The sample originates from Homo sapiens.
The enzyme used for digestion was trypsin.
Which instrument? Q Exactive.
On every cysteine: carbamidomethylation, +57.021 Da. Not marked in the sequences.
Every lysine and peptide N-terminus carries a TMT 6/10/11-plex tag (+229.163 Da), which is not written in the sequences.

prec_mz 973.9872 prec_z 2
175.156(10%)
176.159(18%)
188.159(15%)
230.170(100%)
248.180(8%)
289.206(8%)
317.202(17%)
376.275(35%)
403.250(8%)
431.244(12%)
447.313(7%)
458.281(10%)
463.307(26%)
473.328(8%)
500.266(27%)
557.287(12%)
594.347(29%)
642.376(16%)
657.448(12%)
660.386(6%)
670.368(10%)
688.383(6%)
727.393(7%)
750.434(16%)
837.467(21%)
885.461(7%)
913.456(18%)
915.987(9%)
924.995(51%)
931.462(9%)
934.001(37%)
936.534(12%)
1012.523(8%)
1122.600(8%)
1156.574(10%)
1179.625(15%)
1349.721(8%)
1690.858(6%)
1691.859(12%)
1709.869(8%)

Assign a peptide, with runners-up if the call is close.
SNS(+79.97)GLGGEVSGVMSK (99%)

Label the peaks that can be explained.
230.170 intact tag, 289.206 a1+, 317.202 b1+, 376.275 y1+, 403.250 a2+, 431.244 b2+, 463.307 y2+, 500.266 b3-H3PO4+, 557.287 b4-H3PO4+, 594.347 y3+, 670.368 b5-H3PO4+, 727.393 b6-H3PO4+, 750.434 y5+, 837.467 y6+, 913.456 b8-H3PO4+, 924.995 precursor-H3PO4++, 936.534 y7+, 1012.523 b9-H3PO4+, 1122.600 y9+, 1156.574 b11-H3PO4+, 1179.625 y10+, 1349.721 y12+

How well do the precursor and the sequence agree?
The m/z should be 973.9866 in theory, so the error is +0.6 ppm.

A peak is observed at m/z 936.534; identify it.
Peak at m/z 936.534, assigned y7+: the last 7 residues (VSGVMSK), charge 1+.

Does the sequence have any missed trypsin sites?
The peptide contains none.

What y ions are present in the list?
y1, y2, y3, y5, y6, y7, y9, y10 and y12.